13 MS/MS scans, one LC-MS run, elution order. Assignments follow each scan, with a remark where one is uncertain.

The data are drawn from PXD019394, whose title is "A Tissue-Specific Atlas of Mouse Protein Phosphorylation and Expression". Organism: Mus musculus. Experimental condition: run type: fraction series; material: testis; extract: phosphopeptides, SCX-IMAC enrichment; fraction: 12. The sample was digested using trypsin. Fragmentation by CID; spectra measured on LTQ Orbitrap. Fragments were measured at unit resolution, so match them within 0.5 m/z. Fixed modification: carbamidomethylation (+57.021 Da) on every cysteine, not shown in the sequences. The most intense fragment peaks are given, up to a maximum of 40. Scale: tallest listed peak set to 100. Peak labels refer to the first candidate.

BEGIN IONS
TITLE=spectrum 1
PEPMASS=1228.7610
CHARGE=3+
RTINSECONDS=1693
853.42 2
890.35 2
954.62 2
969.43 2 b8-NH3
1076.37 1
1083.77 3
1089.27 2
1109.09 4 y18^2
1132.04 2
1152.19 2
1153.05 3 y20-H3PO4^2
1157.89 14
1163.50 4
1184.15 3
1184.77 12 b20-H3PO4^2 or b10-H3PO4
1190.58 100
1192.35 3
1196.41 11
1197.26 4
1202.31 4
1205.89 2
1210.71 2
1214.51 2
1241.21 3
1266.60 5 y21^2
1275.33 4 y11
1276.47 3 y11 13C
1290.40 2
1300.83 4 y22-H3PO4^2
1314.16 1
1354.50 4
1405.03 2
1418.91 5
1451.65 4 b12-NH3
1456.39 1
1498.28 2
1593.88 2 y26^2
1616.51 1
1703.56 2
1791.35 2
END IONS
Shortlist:
1) QKIEKEDDS[+79.9663]EGEES[+79.9663]EEEEEGEEEGSESES[+79.9663]R (speculative, 25%)
2) QKIEKEDDS[+79.9663]EGEES[+79.9663]EEEEEGEEEGSES[+79.9663]ESR (speculative, 25%)
3) QKIEKEDDS[+79.9663]EGEES[+79.9663]EEEEEGEEEGS[+79.9663]ESESR (speculative, 25%)

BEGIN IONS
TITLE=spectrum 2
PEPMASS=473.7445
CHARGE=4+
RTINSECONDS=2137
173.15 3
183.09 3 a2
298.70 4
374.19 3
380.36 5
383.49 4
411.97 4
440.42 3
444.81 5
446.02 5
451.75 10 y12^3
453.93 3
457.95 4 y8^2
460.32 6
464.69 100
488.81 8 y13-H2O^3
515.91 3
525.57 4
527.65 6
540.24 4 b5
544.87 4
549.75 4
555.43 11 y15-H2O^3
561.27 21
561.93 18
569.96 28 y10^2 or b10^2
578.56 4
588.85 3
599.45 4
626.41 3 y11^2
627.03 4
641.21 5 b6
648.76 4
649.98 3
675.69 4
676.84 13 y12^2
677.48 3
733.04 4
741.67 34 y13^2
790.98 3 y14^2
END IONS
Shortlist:
1) PITVETLSHCGTASYKK (firm, 99%)

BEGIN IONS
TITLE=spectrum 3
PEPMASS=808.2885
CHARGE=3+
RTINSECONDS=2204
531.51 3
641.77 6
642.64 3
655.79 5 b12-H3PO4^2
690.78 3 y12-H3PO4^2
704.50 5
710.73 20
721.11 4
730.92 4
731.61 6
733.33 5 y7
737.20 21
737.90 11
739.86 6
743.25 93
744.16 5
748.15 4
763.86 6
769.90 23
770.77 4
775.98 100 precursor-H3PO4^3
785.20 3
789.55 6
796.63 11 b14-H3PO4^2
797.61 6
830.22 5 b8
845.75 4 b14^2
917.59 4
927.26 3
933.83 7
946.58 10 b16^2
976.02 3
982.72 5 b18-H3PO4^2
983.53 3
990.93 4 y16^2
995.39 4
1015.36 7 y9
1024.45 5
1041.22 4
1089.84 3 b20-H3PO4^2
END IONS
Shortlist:
1) AKGGEEEEDT[+79.9663]S[+79.9663]DS[+79.9663]DSDGLTLK (fair, 75%)
2) AKGGEEEEDT[+79.9663]S[+79.9663]DSDS[+79.9663]DGLTLK (speculative, 5%)

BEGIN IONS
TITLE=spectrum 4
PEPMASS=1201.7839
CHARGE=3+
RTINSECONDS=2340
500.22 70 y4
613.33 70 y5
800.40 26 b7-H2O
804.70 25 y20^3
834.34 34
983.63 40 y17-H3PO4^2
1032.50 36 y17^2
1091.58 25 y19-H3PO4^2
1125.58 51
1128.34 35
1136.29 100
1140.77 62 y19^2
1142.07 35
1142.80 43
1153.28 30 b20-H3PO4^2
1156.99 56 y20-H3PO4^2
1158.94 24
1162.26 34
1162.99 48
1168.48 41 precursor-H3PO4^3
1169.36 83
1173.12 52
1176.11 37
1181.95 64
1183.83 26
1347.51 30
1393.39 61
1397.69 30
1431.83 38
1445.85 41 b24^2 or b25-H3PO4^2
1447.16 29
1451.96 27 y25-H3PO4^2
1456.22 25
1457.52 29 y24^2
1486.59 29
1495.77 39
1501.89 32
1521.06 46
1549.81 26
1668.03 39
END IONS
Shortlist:
1) EVEEDSEDEEMSEDEDDS[+79.9663]S[+79.9663]GEEEVVIPQKK with an M+2 precursor (tentative, 40%)
2) EVEEDSEDEEMS[+79.9663]EDEDDSS[+79.9663]GEEEVVIPQKK with an M+2 precursor (speculative, 10%)
3) EVEEDSEDEEMS[+79.9663]EDEDDS[+79.9663]SGEEEVVIPQKK with an M+2 precursor (speculative, 10%)

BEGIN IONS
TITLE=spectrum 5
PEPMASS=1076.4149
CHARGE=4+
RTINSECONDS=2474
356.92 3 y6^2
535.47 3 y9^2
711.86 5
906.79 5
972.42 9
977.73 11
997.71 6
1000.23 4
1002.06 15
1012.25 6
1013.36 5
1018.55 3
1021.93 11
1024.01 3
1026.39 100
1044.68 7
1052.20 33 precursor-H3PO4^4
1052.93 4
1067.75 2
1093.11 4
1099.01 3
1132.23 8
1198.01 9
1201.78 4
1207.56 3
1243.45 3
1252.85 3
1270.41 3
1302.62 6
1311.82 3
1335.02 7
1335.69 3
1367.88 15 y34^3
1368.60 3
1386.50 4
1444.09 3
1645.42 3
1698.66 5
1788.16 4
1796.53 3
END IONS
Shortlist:
1) MAPPPKEVEEDS[+79.9663]EDEEMS[+79.9663]EDEDDSS[+79.9663]GEEEVVIPQKK (speculative, 20%)
2) MAPPPKEVEEDS[+79.9663]EDEEMSEDEDDS[+79.9663]S[+79.9663]GEEEVVIPQKK (speculative, 20%)
3) MAPPPKEVEEDSEDEEMS[+79.9663]EDEDDS[+79.9663]S[+79.9663]GEEEVVIPQKK (speculative, 15%)
4) MAPPPKEVEEDS[+79.9663]EDEEMS[+79.9663]EDEDDS[+79.9663]SGEEEVVIPQKK (speculative, 10%)

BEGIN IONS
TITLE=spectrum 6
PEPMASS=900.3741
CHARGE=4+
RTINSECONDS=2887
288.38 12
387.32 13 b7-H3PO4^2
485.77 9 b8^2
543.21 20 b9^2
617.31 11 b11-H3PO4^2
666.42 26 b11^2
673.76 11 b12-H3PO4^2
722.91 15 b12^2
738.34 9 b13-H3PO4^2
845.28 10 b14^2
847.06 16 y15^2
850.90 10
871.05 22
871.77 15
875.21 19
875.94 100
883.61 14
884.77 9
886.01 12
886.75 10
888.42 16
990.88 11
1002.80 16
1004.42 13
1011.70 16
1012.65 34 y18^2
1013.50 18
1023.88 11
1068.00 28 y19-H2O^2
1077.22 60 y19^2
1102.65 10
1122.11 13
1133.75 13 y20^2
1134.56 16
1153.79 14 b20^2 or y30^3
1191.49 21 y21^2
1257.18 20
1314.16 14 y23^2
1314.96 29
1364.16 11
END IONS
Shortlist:
1) HGS[+79.9663]S[+79.9663]RSVVDMDLEDTDDGDDNAPLFYQPGKR with an M+2 precursor (speculative, 30%)
2) HGS[+79.9663]SRS[+79.9663]VVDMDLEDTDDGDDNAPLFYQPGKR with an M+2 precursor (speculative, 30%)
3) HGSS[+79.9663]RS[+79.9663]VVDMDLEDTDDGDDNAPLFYQPGKR with an M+2 precursor (speculative, 30%)

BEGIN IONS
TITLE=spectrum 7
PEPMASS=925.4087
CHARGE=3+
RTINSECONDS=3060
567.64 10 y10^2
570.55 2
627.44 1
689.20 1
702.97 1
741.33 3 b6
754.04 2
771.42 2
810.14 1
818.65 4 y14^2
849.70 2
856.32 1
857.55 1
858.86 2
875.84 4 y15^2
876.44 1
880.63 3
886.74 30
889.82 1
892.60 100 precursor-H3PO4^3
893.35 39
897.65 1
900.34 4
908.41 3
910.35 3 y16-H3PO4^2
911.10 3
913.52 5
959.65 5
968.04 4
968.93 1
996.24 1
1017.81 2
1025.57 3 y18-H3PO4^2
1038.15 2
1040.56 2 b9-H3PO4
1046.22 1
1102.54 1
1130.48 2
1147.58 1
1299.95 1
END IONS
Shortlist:
1) RNLLEDDS[+79.9663]DEEEDFFLRGPSGPR with an M+1 precursor (firm, 99%)

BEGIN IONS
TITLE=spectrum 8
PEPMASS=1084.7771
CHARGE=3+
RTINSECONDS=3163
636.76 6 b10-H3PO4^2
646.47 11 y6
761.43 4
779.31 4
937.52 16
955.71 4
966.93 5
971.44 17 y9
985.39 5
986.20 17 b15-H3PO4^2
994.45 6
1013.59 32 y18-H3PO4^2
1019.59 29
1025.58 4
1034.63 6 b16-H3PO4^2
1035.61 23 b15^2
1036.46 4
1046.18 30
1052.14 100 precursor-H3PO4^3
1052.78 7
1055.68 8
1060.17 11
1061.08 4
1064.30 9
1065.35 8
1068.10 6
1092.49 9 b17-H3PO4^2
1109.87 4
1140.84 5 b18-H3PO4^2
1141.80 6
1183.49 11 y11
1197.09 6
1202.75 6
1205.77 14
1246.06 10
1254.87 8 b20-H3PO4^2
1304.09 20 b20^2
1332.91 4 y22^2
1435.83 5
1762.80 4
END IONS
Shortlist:
1) RRQFDEES[+79.9663]LES[+79.9663]FS[+79.9663]SMPDPIDPTTVTK (speculative, 30%)
2) RRQFDEES[+79.9663]LESFS[+79.9663]S[+79.9663]MPDPIDPTTVTK (speculative, 25%)
3) RRQFDEES[+79.9663]LES[+79.9663]FSS[+79.9663]MPDPIDPTTVTK (speculative, 25%)
4) RRQFDEESLES[+79.9663]FS[+79.9663]S[+79.9663]MPDPIDPTTVTK (speculative, 5%)

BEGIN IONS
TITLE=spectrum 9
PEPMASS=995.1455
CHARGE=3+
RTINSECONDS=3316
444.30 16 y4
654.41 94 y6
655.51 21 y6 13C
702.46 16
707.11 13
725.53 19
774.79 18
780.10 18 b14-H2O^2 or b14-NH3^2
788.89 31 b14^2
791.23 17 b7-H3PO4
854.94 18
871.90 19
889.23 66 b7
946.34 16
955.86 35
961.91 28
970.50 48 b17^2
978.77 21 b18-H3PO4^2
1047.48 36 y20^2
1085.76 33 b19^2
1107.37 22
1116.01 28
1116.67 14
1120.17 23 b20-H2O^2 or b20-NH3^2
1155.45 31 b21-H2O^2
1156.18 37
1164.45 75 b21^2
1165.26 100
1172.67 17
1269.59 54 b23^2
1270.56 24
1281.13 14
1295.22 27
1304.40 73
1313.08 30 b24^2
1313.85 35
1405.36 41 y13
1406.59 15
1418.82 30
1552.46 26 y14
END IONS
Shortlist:
1) HKS[+79.9663]DVEIPATVTAFSFEDDSAPLSPLK with an M+2 precursor (fair, 80%)
2) HKSDVEIPATVT[+79.9663]AFSFEDDSAPLSPLK with an M+2 precursor (speculative, 5%)

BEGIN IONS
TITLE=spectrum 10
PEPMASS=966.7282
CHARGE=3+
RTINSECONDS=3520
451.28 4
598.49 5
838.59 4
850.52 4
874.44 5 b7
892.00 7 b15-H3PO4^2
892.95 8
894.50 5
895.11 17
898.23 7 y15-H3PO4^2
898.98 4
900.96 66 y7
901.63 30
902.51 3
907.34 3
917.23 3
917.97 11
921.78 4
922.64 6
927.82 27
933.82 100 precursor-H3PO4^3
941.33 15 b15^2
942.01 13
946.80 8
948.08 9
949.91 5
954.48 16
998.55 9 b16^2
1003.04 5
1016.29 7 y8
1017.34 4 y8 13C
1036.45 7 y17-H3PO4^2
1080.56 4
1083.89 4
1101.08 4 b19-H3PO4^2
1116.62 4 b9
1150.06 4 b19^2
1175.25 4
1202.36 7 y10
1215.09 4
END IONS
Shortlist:
1) KELKDLFELDS[+79.9663]S[+79.9663]EGEDSTDFFER with an M+2 precursor (good, 85%)

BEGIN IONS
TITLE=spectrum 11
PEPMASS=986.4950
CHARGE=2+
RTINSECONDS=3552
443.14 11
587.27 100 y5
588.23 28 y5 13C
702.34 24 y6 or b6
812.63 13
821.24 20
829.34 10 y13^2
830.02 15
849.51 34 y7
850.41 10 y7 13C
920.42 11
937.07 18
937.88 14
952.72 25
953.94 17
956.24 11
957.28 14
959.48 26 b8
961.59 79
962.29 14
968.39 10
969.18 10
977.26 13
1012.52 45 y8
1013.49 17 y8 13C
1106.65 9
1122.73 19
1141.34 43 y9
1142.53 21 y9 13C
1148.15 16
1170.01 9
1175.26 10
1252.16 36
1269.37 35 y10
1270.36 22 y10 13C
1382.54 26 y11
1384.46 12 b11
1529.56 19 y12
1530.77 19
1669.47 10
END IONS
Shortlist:
1) ALEQFLQEYFDGNLKR with an M+1 precursor (fair, 70%)
2) ALEQ[+0.9840]FLQEYFDGNLKR (speculative, 15%)

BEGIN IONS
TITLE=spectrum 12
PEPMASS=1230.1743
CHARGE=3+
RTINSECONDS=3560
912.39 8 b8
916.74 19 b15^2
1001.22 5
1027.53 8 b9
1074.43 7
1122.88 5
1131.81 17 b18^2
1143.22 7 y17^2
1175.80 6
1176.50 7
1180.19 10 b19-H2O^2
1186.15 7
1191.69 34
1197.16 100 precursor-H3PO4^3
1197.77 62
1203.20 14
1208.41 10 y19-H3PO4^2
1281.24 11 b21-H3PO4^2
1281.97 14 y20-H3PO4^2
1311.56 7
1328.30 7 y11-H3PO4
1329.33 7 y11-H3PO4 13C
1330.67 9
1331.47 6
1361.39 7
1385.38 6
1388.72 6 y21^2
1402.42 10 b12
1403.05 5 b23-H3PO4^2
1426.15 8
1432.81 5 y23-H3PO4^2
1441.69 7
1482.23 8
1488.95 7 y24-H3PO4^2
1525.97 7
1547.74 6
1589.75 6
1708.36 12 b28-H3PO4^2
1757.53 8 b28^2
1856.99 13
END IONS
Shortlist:
1) AKLNWLSVDFNNWKDWEDDS[+79.9663]DEDM[+15.9949]SNFDR with an M+1 precursor (tentative, 60%)
2) AKLNWLSVDFNNWKDWEDDSDEDM[+15.9949]S[+79.9663]NFDR with an M+1 precursor (speculative, 35%)

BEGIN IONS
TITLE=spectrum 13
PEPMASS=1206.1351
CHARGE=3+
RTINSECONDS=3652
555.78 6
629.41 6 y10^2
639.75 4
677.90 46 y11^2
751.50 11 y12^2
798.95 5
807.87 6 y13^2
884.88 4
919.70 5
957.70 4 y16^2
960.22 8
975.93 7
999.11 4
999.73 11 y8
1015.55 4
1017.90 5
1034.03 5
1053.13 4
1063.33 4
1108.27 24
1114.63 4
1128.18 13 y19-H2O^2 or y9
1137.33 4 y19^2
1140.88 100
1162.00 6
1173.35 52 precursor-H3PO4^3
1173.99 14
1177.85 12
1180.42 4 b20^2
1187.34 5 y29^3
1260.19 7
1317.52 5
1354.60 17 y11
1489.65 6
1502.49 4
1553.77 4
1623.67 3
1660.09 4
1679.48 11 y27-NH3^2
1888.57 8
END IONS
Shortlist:
1) GKGNVET[+79.9663]S[+79.9663]S[+79.9663]EDEDDLADLFPEEPGFEHAWR (fair, 70%)